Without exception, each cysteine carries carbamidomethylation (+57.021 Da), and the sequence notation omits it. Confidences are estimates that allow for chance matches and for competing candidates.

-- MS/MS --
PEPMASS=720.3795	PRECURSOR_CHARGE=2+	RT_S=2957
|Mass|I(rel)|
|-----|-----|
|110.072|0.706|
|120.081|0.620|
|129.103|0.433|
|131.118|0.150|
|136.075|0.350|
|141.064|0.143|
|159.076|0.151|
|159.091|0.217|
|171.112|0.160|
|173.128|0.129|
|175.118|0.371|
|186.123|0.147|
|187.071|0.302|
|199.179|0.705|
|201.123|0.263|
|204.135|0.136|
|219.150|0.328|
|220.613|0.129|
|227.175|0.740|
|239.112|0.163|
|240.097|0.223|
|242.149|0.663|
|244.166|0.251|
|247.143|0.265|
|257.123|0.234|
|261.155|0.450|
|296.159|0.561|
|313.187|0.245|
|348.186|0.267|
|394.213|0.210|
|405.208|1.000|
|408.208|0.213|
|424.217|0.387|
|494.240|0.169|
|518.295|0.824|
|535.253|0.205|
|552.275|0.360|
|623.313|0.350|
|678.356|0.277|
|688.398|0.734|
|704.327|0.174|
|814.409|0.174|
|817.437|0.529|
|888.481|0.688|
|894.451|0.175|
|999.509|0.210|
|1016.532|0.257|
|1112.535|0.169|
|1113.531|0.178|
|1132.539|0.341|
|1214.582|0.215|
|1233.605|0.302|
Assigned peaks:
y1-H2O	129.103
y2-H2O	186.123
y2	204.135
y3	261.155
b3	296.159
internal ALQ	313.187
y4	348.186
y5	405.208
b4	424.217
y6	518.295
b5-NH3	535.253
b5	552.275
b6	623.313
y8	688.398
y9	817.437
y10	888.481
y11-NH3	999.509
y11	1016.532
ID: (-17.03)-QALQQAEGIIGSGGK (confidence 99%)
PTMs: cyclisation to pyroglutamate on the N-terminus
Formula: C61H102N18O22
Calculated monoisotopic mass: 1438.7416 Da
Mass error: +2.0 ppm
Intensity explained: 44%
Backbone bonds with an ion: 10 of 14
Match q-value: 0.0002
Neutral mass: 1438.744 Da
Order not fixed by the main ion series: Q1-L3, G8-I9, G14-K15

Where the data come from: enzyme=trypsin. MS instrument: Q Exactive | fragmentation: HCD.